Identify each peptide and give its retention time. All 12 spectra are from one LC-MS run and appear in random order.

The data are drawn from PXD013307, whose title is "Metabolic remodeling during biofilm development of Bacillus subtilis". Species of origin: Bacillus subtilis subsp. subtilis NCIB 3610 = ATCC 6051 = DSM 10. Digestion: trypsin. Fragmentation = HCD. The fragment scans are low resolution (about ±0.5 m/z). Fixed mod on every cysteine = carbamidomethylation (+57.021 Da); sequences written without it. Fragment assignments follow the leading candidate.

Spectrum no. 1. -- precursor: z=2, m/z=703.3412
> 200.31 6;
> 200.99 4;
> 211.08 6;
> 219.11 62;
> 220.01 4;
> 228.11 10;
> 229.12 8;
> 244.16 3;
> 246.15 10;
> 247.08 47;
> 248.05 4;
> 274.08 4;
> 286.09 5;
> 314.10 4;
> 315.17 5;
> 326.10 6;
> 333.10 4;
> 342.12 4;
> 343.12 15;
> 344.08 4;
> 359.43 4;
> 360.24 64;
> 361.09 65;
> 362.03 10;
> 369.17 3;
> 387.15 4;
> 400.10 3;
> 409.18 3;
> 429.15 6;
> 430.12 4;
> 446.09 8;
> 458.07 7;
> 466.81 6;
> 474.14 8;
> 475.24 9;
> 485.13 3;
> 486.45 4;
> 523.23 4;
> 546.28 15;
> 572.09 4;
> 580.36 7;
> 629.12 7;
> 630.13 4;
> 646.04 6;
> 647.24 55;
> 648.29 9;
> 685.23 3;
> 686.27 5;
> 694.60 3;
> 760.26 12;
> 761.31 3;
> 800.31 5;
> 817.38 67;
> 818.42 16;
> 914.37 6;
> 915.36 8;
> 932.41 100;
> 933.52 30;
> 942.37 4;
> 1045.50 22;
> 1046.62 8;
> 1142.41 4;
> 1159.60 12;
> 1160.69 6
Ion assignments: a2 = 219.11; b2 = 247.08; y2-NH3 = 286.09; a3 = 333.10; y3-H2O = 342.12; b3-H2O = 343.12; y3 = 360.24; b3 = 361.09; b3 iso1 = 362.03; y8++ = 409.18; a4 = 446.09; y9++ = 466.81; b4 = 474.14; y4 = 475.24; y10++ = 523.23; y5 = 546.28; b5-NH3 = 572.09; y11++ = 580.36; b6-NH3 = 629.12; b6-NH3 iso1 = 630.13; y6 = 647.24; y6 iso1 = 648.29; y7 = 760.26; y7 iso1 = 761.31; y8-NH3 = 800.31; y8 = 817.38; y8 iso1 = 818.42; y9-NH3 = 915.36; y9 = 932.41; y9 iso1 = 933.52; y10 = 1045.50; y10 iso1 = 1046.62; y11 = 1159.60; y11 iso1 = 1160.69
Leading candidate: DMNIDGITADGKR - 99%
Eluted at 30.8 min

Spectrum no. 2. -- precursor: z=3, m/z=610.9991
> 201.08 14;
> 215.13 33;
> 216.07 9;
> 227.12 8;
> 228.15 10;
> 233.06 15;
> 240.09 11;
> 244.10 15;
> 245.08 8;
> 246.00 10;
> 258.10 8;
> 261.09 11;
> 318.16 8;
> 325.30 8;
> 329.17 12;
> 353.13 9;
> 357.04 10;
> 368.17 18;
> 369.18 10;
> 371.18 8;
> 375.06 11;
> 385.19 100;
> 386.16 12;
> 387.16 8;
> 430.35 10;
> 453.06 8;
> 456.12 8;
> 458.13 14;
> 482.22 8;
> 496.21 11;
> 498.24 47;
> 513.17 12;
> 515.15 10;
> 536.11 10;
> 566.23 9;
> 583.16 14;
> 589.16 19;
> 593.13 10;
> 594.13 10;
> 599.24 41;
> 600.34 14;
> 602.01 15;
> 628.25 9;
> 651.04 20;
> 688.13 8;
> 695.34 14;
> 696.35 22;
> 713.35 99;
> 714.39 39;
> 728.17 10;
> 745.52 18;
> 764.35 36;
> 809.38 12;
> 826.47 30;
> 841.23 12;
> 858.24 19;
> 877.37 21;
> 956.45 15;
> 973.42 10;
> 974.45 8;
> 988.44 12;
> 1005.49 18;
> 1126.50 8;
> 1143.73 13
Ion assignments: b2 = 215.13; y3-NH3 = 368.17; y3 = 385.19; y3 iso1 = 386.16; b4 = 458.13; y4 = 498.24; b5 = 589.16; y5 = 599.24; y5 iso1 = 600.34; b6 = 688.13; y6-H2O = 695.34; y6-NH3 = 696.35; y6 = 713.35; y6 iso1 = 714.39; y7-NH3 or y14++ = 809.38; y7 = 826.47; b8 or y15++ = 858.24; y8 = 973.42; y8 iso1 = 974.45; b9 = 1005.49; y10-NH3 = 1126.50; y10 = 1143.73
Leading candidate: DVENMVGLFINTIPIR - 99%
Eluted at 71.5 min

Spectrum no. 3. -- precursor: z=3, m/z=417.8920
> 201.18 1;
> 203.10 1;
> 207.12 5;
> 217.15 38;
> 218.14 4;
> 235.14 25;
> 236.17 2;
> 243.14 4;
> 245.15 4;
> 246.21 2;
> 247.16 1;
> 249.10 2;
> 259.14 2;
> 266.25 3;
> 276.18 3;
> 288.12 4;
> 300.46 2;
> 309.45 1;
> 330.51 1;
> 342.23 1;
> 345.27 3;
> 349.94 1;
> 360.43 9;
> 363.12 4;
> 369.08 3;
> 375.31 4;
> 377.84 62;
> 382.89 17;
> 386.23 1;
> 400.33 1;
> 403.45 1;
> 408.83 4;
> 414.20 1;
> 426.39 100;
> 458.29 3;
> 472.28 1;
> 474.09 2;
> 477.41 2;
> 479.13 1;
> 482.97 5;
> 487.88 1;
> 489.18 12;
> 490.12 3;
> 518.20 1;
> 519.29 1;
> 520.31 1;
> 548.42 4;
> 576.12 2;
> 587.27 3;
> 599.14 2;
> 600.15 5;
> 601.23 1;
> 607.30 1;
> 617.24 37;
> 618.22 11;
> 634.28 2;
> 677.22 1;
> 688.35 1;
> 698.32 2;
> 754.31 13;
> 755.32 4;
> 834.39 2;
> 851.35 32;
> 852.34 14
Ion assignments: y4++ = 245.15; y2-NH3 = 259.14; y2 = 276.18; b3 = 288.12; y6++ = 377.84; y7++ = 426.39; y4 = 489.18; y4 iso1 = 490.12; y9++ = 548.42; y5 = 617.24; y5 iso1 = 618.22; y6 = 754.31; y6 iso1 = 755.32; y7 = 851.35; y7 iso1 = 852.34
Leading candidate: GVMIPHQNVTR - 99%
Eluted at 25.2 min

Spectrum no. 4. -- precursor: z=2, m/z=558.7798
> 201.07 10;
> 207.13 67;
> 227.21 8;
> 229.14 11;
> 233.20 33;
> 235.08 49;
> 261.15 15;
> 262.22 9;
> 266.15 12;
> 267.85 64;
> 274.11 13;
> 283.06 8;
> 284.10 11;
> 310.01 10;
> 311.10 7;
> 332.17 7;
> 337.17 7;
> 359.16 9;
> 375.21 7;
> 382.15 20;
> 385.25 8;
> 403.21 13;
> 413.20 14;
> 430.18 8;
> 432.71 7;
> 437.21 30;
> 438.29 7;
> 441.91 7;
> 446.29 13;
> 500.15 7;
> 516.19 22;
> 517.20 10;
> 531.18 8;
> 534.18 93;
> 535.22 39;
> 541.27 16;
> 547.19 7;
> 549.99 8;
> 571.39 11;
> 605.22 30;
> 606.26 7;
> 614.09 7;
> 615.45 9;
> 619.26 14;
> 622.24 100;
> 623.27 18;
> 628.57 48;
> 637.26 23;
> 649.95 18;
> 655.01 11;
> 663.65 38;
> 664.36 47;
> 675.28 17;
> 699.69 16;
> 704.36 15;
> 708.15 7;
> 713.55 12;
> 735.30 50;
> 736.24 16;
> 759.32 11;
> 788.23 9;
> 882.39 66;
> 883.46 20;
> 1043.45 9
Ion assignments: a2 = 207.13; b2 = 235.08; y3 = 375.21; b3 = 382.15; y7-H2O++ = 432.71; y7++ = 441.91; y4 = 535.22; precursor-H2O++ = 549.99; y5-NH3 = 605.22; y5-NH3 iso1 = 606.26; y5 = 622.24; y5 iso1 = 623.27; y6 = 735.30; y6 iso1 = 736.24; y7 = 882.39; y7 iso1 = 883.46
Leading candidate: AYFISCLSR - 99%
Eluted at 39.6 min

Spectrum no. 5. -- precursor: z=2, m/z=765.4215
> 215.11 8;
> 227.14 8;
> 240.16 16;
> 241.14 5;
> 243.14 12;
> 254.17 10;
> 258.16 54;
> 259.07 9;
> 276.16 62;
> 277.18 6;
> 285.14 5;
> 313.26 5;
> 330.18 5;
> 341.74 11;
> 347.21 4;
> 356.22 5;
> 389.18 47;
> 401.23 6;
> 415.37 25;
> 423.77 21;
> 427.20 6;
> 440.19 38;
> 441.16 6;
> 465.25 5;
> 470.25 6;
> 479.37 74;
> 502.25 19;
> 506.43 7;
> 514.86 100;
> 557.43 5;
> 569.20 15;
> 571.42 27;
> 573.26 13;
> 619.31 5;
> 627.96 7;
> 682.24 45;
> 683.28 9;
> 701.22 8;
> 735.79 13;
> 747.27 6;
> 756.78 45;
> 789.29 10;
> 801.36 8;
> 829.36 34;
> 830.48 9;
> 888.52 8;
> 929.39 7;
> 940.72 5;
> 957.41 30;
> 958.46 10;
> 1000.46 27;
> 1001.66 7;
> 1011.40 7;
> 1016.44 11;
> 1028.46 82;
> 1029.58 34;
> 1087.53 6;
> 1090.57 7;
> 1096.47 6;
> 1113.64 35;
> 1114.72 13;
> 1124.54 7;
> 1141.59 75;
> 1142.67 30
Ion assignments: b2 = 254.17; y2 = 276.16; b6++ = 341.74; y3 = 389.18; b7++ = 415.37; b4 = 440.19; b4 iso1 = 441.16; b8++ = 479.37; y4 = 502.25; b9++ = 514.86; b5 = 569.20; b10++ = 571.42; y5 = 573.26; b6 = 682.24; b6 iso1 = 683.28; y6 = 701.22; precursor-H2O++ = 756.78; a7 = 801.36; b7 = 829.36; b7 iso1 = 830.48; a8 = 929.39; b8 = 957.41; b8 iso1 = 958.46; a9 = 1000.46; b9-NH3 = 1011.40; b9 = 1028.46; b9 iso1 = 1029.58; y9 = 1090.57; b10-NH3 = 1124.54; b10 = 1141.59; b10 iso1 = 1142.67
Leading candidate: RPADELFQALLEK - 99%
Eluted at 50.6 min

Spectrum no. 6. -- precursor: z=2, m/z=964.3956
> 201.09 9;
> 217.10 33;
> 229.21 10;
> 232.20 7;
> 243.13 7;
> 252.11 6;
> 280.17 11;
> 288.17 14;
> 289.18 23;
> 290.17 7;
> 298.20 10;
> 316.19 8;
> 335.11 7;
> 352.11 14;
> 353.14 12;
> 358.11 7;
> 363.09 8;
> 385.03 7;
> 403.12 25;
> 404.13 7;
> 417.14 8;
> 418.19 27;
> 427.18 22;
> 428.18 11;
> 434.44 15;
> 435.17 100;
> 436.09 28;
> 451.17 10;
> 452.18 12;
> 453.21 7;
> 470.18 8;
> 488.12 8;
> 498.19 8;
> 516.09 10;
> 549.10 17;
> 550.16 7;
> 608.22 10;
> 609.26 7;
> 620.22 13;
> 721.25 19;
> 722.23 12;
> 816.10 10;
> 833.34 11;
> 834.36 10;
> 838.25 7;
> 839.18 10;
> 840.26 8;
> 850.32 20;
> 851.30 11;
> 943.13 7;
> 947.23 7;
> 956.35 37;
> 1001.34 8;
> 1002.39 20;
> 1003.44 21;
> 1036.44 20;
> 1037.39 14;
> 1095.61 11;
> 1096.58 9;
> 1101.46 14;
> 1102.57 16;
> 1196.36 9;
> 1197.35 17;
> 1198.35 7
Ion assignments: b2 = 217.10; y2 = 232.20; b3 = 288.17; y3 = 289.18; b4-H2O = 385.03; b4 = 403.12; b4 iso1 = 404.13; y4 = 418.19; a5 = 488.12; b5-H2O = 498.19; b5 = 516.09; y5 = 549.10; y5 iso1 = 550.16; y6 = 620.22; y7 = 721.25; y8-NH3 = 833.34; y8 = 850.32; y8 iso1 = 851.30; precursor-NH3++ = 956.35; y9 = 1036.44; y9 iso1 = 1037.39; y10 = 1196.36
Leading candidate: SEADLESCWETAMEGGR - 99%
Eluted at 45.1 min

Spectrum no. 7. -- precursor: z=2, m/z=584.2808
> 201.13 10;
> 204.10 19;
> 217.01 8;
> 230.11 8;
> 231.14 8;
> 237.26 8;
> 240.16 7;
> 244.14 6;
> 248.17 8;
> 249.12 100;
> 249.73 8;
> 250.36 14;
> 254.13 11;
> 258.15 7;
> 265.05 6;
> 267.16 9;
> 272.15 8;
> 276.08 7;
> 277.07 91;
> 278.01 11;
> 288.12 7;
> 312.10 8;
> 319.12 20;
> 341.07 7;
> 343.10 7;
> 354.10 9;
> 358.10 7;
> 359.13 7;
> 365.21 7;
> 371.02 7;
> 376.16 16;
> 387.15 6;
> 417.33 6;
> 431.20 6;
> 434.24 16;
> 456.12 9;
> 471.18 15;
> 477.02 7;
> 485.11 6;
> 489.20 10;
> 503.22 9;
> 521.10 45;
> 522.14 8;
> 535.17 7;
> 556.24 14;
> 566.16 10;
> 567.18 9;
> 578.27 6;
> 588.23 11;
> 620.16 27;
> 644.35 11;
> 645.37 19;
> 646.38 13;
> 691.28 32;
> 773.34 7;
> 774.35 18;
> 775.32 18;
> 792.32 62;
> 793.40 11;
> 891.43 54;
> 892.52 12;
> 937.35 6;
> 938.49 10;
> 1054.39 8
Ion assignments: y2 = 204.10; a2 = 249.12; b2 = 277.07; y3 = 319.12; b3-H2O = 358.10; b3-NH3 = 359.13; b3 = 376.16; y4 = 434.24; y5-H2O = 503.22; y5 = 521.10; y5 iso1 = 522.14; y6 = 620.16; y7 = 691.28; y8-H2O = 774.35; y8 = 792.32; y8 iso1 = 793.40; y9 = 891.43; y9 iso1 = 892.52
Leading candidate: FEVTAVSDDGK - 99%
Eluted at 29.0 min

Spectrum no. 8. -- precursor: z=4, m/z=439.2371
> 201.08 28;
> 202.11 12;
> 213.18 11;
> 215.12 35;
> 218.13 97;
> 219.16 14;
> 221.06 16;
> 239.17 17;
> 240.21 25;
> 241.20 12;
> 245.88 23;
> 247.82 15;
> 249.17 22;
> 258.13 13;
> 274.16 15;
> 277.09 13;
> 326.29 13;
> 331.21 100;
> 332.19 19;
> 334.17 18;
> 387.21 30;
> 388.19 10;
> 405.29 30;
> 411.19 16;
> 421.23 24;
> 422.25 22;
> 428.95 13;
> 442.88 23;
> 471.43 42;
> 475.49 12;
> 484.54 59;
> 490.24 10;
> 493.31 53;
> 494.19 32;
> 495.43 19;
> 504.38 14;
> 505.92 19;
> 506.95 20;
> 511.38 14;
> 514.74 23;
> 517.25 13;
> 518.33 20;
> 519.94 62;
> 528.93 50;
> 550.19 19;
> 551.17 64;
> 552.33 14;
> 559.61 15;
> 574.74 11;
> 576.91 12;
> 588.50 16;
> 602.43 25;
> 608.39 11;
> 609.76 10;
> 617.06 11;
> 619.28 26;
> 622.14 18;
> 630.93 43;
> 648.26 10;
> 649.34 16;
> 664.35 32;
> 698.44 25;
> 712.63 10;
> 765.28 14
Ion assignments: y2 = 218.13; b2 = 258.13; y3 = 331.21; b3-H2O = 387.21; b3-H2O iso1 = 388.19; b3 = 405.29; b7++ = 442.88; b8++ = 493.31; y9++ = 504.38; b4 = 518.33; b9-H2O++ = 519.94; b9++ = 528.93; y5 = 551.17; y5 iso1 = 552.33; b5 = 619.28; b11++ = 630.93; y6 = 698.44; b12++ = 712.63
Leading candidate: KEFITQHTAFGYLAK - 99%
Eluted at 35.4 min

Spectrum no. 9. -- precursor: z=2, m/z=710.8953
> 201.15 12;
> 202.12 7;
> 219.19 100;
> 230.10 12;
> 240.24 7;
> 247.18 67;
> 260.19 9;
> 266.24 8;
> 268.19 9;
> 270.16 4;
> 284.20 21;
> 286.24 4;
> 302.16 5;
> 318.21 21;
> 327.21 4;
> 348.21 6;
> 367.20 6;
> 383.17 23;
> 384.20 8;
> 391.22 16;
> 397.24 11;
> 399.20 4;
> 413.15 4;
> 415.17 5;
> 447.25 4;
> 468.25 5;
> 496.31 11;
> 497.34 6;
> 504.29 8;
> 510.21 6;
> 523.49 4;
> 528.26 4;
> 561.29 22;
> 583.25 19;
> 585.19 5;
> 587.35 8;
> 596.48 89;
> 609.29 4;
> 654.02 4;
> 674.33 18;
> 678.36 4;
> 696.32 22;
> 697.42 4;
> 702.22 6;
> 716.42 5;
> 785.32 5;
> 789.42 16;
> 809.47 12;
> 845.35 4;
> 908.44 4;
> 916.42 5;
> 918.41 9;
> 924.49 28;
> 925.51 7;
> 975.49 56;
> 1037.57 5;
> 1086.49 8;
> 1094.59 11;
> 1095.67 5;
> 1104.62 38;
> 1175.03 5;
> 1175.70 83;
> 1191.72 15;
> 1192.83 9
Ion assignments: b2 = 230.10; y2 = 284.20; b3 = 327.21; b4-NH3 = 367.20; y3 = 397.24; y4 = 496.31; y5 = 583.25; y11-H2O++ = 587.35; y11++ = 596.48; y12++ = 654.02; y6-H2O = 678.36; y6 = 696.32; y6 iso1 = 697.42; y7 = 809.47; b9-NH3 = 908.44; y8 = 924.49; y9 = 1037.57; y10 = 1094.59; y10 iso1 = 1095.67; y11 = 1191.72; y11 iso1 = 1192.83
Leading candidate: NDPGIDILSVIHK - 99%
Eluted at 48.5 min

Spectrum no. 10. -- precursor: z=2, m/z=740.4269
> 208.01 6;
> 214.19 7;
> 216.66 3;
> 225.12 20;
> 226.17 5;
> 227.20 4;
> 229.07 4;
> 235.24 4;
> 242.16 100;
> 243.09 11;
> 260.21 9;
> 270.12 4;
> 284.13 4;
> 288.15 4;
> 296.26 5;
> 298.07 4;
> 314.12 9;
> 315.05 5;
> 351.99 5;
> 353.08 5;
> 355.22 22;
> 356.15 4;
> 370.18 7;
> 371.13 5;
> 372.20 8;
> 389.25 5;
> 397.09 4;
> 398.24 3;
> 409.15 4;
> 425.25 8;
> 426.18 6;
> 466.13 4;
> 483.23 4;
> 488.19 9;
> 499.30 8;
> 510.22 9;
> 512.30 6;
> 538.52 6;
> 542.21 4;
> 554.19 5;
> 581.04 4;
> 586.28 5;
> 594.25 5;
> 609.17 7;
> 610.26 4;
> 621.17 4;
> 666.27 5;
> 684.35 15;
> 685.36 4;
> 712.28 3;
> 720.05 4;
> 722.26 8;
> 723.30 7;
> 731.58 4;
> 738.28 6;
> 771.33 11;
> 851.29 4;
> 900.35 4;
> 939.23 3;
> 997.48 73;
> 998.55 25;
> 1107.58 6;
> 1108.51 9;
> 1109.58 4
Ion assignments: a2 = 214.19; b2-NH3 = 225.12; b2 = 242.16; y2 = 260.21; b3 = 355.22; b3 iso1 = 356.15; y3-NH3 = 372.20; y3 = 389.25; b4-NH3 = 466.13; b4 = 483.23; y4 = 488.19; y9++ = 499.30; y6-H2O = 666.27; y6 = 684.35; y6 iso1 = 685.36; y7 = 771.33; y8 = 900.35; y9 = 997.48; y9 iso1 = 998.55; y10-H2O = 1107.58; y10-NH3 = 1108.51; y10-NH3 iso1 = 1109.58
Leading candidate: LQIQPESPVVELK - 99%
Eluted at 43.0 min

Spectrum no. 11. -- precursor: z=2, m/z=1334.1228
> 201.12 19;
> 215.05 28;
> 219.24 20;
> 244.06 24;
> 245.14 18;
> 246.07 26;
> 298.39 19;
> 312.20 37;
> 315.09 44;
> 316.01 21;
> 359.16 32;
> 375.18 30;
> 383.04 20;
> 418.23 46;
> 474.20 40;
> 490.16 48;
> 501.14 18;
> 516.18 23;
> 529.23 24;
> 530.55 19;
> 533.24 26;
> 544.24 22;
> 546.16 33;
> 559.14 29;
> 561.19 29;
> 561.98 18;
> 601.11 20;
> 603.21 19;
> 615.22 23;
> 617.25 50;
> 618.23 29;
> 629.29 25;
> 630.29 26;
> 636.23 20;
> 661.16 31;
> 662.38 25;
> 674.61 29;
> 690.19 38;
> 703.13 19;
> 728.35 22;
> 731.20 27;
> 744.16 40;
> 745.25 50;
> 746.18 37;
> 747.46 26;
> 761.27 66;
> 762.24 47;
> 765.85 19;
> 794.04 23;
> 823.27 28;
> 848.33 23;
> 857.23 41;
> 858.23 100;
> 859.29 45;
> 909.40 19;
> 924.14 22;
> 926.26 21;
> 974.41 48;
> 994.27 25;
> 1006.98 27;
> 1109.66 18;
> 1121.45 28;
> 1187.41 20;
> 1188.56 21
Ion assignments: y4 = 418.23; b4 = 490.16; y5-NH3 = 529.23; a5 = 533.24; y5 = 546.16; b5 = 561.19; y6 = 617.25; b6 = 690.19; y7-NH3 = 728.35; b7-NH3 = 744.16; y7 = 745.25; y13++ = 747.46; b7 = 761.27; b8 = 924.14; b9-NH3 = 994.27
Leading candidate: DMNEAEAYSYFPLYDIQAQSALK - 99%
Eluted at 59.7 min

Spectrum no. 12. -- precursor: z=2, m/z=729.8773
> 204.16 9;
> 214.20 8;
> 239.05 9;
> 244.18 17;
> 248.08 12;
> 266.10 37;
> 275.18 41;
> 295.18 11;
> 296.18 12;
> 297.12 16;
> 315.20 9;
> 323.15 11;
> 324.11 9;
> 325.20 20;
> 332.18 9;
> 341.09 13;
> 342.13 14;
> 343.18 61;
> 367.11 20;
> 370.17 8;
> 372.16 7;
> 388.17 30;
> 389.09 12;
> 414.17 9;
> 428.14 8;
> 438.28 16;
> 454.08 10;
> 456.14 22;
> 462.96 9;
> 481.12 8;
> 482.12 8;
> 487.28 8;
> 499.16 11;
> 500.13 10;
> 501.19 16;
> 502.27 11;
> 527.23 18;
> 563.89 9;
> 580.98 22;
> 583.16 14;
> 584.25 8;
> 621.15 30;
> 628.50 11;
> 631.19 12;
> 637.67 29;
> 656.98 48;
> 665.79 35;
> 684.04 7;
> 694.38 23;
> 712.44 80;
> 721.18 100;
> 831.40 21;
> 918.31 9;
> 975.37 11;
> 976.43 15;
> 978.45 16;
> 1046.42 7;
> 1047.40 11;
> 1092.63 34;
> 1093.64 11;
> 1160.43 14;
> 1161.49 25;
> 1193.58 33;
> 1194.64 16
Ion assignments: b3-H2O = 248.08; b3 = 266.10; b4 = 367.11; y3-NH3 = 372.16; b5 = 481.12; y5 = 631.19; y11-H2O++ = 656.98; y11++ = 665.79; y12++ = 694.38; precursor-H2O++ = 721.18; y7 = 831.40; y8 = 978.45; y9 = 1092.63; y9 iso1 = 1093.64; y10 = 1193.58; y10 iso1 = 1194.64
Leading candidate: AGHTNFTVNKVDR - 99%
Eluted at 20.4 min